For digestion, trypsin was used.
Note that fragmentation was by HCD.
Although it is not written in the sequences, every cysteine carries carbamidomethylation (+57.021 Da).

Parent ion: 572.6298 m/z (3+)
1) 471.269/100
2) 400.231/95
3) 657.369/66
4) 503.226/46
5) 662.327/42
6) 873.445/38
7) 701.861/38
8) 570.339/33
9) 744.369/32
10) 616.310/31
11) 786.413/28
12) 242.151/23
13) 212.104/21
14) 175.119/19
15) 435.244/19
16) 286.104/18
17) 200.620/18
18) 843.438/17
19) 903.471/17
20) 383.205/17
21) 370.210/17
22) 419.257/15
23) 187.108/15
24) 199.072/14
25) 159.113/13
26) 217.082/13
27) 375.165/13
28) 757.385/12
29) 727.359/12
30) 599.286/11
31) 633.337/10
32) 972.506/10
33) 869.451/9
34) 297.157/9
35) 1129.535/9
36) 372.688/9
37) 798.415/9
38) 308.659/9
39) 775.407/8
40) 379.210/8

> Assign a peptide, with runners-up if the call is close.
PNYQLQVSESVAPGAR
Confidence: confident

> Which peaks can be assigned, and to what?
471.269  y5
400.231  y4
657.369  y7
503.226  b4
873.445  y9
570.339  y6
744.369  b6
616.310  b5
786.413  y8
242.151  internal QL
212.104  b2
175.119  y1
200.620  y4²⁺
843.438  b7
383.205  y4-NH3
370.210  internal QLQ
187.108  internal VS
199.072  internal SE-H2O
159.113  internal VS-CO
217.082  internal SE
375.165  b3
599.286  b5-NH3
972.506  y10
297.157  internal APGA

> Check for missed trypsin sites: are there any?
It has none.